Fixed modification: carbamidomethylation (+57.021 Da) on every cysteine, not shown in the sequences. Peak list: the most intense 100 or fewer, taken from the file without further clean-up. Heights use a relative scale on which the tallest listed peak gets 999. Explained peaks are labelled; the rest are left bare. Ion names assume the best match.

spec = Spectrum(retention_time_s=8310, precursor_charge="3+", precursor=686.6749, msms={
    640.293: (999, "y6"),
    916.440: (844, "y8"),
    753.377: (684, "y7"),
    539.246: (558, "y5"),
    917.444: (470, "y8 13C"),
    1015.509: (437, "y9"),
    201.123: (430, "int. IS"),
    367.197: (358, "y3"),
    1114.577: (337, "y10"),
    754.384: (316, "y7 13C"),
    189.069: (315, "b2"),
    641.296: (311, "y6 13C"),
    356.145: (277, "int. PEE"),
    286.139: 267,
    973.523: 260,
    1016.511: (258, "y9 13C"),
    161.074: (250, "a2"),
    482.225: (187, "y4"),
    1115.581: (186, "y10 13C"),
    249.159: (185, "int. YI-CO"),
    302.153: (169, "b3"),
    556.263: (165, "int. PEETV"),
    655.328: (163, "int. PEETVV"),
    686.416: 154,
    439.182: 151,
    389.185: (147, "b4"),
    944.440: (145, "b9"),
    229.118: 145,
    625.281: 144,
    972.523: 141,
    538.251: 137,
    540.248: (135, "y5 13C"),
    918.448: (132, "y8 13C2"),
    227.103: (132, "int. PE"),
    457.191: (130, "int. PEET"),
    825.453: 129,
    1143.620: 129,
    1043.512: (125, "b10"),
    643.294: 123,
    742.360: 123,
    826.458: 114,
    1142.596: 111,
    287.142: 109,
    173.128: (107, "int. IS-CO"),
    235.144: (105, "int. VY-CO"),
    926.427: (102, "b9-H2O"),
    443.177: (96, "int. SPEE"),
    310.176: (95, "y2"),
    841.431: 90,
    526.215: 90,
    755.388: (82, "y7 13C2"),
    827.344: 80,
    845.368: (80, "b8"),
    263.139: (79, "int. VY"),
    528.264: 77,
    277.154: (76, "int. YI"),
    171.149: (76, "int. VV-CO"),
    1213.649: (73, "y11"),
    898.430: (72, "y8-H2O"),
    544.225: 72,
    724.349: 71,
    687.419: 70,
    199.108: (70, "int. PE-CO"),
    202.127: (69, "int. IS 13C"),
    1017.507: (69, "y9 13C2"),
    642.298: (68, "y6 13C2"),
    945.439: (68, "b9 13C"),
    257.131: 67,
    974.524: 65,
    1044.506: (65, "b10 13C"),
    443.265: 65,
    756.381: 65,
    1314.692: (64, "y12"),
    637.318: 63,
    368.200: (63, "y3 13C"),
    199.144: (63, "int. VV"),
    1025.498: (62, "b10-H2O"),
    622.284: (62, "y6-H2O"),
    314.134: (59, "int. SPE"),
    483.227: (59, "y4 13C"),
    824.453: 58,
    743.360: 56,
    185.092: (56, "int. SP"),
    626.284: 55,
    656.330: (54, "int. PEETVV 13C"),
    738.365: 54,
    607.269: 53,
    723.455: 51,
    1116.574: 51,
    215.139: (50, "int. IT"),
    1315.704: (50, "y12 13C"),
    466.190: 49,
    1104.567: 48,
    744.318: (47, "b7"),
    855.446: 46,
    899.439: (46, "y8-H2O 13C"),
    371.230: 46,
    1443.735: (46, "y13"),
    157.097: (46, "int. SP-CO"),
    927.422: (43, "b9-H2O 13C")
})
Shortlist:
#1 GMISPEETVVVYITGN[+0.9840]GYK, 0.99
PTMs: deamidation on N16 | Monoisotopic mass: 2057.0027 Da | Precursor error: +0.1 ppm | Matched intensity: 75% | Bonds covered: 15 of 18 | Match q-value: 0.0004 | Neutral mass: 2057.003 Da | Residues the ladder does not order: G1-M2, P5-E6, Y18-K19

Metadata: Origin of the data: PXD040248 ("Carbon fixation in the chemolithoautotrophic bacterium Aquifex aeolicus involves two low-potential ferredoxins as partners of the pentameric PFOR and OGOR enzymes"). The sample analysed here came from Aquifex aeolicus. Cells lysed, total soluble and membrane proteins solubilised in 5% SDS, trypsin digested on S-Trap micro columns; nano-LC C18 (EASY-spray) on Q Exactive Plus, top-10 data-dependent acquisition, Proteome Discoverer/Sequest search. The sample: strain: VF5; material: cells; medium: SME mineral medium with thiosulfate under H2/CO2; time: late exponential phase; extract: total protein extract (5% SDS), S-Trap digestion. Proteins were proteolysed with trypsin. Fragmentation type: HCD.